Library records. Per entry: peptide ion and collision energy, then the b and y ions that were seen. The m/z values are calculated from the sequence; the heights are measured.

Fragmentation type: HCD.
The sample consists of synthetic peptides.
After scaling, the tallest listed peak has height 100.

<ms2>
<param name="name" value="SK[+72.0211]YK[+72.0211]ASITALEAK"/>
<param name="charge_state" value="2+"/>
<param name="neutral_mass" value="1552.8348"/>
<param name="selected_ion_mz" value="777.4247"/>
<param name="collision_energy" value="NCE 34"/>
<mass_to_charge>147.113 218.150 288.155 347.193 451.219 460.277 512.271 531.314 552.319 632.361 633.851 651.335 704.372 722.372 733.909 745.445 809.404 832.477 903.515 1103.631 1266.694</mass_to_charge>
<RelativeIntensity>9 17 100 16 41 15 1 13 1 24 2 5 2 2 1 10 1 36 65 35 44</RelativeIntensity>
<ann>"y1" "y2" "b2" "y3" "b3" "y4" "b8²⁺" "y5" "y10²⁺" "y6" "y11²⁺" "b4" "b12²⁺" "b5" "y12²⁺" "y7" "b6" "y8" "y9" "y10" "y11"</ann>
</ms2>

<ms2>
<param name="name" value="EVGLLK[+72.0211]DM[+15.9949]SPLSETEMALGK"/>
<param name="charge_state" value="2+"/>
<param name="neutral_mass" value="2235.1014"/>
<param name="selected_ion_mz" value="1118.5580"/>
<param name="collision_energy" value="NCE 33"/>
<mass_to_charge>147.113 204.134 229.118 286.140 317.218 388.255 399.224 512.308 519.296 648.339 712.424 749.386 878.429 965.461 1175.598 1262.630 1409.665 1524.692</mass_to_charge>
<RelativeIntensity>42 100 26 75 55 62 61 16 40 25 17 31 19 37 72 29 19 21</RelativeIntensity>
<ann>"y1" "y2" "b2" "b3" "y3" "y4" "b4" "b5" "y5" "y6" "b6" "y7" "y8" "y9" "y11" "y12" "y13" "y14"</ann>
</ms2>

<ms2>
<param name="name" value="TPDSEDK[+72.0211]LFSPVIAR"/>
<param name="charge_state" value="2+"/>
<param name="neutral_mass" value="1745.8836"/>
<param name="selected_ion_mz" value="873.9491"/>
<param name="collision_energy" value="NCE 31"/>
<mass_to_charge>175.119 199.108 246.156 314.135 359.240 401.167 458.309 530.209 555.361 642.393 645.236 645.298 823.425 845.352 1102.662 1192.537 1217.689 1289.590 1346.731 1388.658 1433.763 1501.742 1548.790 1572.779</mass_to_charge>
<RelativeIntensity>100 29 23 27 10 14 3 11 27 64 13 2 2 6 18 3 18 2 16 2 18 2 12 4</RelativeIntensity>
<ann>"y1" "b2" "y2" "b3" "y3" "b4" "y4" "b5" "y5" "y6" "b6" "b11²⁺" "y14²⁺" "b7" "y9" "b10" "y10" "b11" "y11" "b12" "y12" "b13" "y13" "b14"</ann>
</ms2>

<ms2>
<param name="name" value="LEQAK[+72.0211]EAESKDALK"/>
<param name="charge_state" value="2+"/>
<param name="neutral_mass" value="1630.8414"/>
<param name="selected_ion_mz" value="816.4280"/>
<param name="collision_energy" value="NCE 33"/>
<mass_to_charge>147.113 243.134 260.197 371.193 661.388 790.430 861.468 990.510 1190.626</mass_to_charge>
<RelativeIntensity>69 12 16 44 28 27 100 46 39</RelativeIntensity>
<ann>"y1" "b2" "y2" "b3" "y6" "y7" "y8" "y9" "y10"</ann>
</ms2>

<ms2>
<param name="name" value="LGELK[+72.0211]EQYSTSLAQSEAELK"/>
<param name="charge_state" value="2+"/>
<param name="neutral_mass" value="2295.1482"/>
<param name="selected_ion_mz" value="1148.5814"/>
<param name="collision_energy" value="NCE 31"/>
<mass_to_charge>147.113 171.113 260.197 300.155 389.239 413.239 460.277 613.356 676.351 804.410 870.457 875.447 954.465 988.531 1033.520 1075.529 1075.563 1176.611 1221.600 1263.643 1308.632 1426.706 1683.807 1883.923</mass_to_charge>
<RelativeIntensity>72 4 30 62 19 17 14 72 36 40 43 100 8 12 11 5 10 10 13 29 11 10 9 14</RelativeIntensity>
<ann>"y1" "b2" "y2" "b3" "y3" "b4" "y4" "b5" "y6" "y7" "b7" "y8" "b17²⁺" "y9" "b8" "b19²⁺" "y10" "y11" "b10" "y12" "b11" "y13" "y15" "y16"</ann>
</ms2>